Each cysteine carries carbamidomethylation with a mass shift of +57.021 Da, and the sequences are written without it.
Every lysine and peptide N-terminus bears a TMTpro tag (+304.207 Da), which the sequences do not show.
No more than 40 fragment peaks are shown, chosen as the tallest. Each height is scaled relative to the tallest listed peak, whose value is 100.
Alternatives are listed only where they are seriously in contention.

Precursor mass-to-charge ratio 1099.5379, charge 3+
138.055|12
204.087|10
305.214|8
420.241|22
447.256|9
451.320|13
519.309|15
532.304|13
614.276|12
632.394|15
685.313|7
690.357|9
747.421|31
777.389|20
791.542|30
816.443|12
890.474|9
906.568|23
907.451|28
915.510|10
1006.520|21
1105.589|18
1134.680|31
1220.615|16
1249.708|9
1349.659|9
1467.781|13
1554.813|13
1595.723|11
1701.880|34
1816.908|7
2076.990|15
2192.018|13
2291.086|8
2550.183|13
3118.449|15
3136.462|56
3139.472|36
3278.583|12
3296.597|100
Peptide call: DVLDCVVDEMDFSSMDLDDALRK
Reliability: near certain, 99%
Close rivals: none in contention
Formula: C127[13C]14H228N30[15N]4O49S3
Precursor error: +0.3 ppm
Share of listed intensity explained: 68%
Cleavages seen: 18 of 22
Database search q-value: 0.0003
Measured neutral mass: 3295.592 Da
Order taken from the database: S14-M15, L17-D18, A20-R22
Identified fragments: 305.214 is cleaved tag; 420.241 is b1; 451.320 is y1; 519.309 is b2; 632.394 is b3; 747.421 is b4; 791.542 is y4; 906.568 is y5; 907.451 is b5; 1006.520 is b6; 1105.589 is b7; 1134.680 is y7; 1220.615 is b8; 1249.708 is y8; 1349.659 is b9; 1467.781 is y10; 1554.813 is y11; 1595.723 is b11; 1701.880 is y12; 1816.908 is y13; 2076.990 is y15; 2192.018 is y16; 2291.086 is y17; 2550.183 is y19; 3296.597 is precursor

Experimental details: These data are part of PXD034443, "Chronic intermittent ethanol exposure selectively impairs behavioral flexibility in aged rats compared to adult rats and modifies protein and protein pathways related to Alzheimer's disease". Species sampled: Rattus norvegicus. Sample details: material: hippocampus; time: aged (70 weeks old at start); tmt mix: ethanol gavage and water gavage rats; fraction: 18. Enzymatic digestion was performed using trypsin. Measured on Q Exactive HF.